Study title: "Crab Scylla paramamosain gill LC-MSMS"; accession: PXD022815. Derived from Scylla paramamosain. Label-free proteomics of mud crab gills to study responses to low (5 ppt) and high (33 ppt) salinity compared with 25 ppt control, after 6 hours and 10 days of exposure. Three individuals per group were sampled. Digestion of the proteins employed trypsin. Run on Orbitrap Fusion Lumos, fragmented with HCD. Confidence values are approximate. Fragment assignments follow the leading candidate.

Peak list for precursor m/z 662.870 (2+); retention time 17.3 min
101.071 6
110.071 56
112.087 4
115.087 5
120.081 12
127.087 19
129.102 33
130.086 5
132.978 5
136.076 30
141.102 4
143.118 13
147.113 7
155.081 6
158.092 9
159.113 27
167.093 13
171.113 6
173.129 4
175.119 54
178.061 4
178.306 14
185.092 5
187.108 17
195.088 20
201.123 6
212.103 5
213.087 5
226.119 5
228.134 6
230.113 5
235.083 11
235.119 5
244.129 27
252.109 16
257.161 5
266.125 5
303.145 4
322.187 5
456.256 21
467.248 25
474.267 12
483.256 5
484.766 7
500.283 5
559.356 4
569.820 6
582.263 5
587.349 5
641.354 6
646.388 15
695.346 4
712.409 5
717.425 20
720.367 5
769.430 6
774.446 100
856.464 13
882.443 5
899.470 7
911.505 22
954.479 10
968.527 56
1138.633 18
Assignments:
imm. H 110.071
imm. R-17 112.087
internal GI-28 143.118
y1-17 158.092
a2 159.113
internal GH-28 167.093
internal GI 171.113
y1 175.119
b2 187.108
internal GH 195.088
b3-18 226.119
internal GIG 228.134
b3 244.129
internal GHG 252.109
y2-17 257.161
internal HGA 266.125
y9^2 456.256
y10^2 484.766
y5 559.356
y12^2 569.820
y6 646.388
y7 717.425
y8 774.446
y9 911.505
y10 968.527
y12 1138.633
Likeliest peptide: SVGIGHGASTALVR
Assignment confidence: 0.99
Also possible: none in contention
Modified residues: none | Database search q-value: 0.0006 | Source protein: Uncharacterized protein (O3P69_018790, A0AAW0SRS4) | Position in protein: 430-443 | Neutral mass: 1323.725 Da | Specificity: one end was not made by the enzyme | Residues whose order the peaks leave open: S1-V2, T10-V13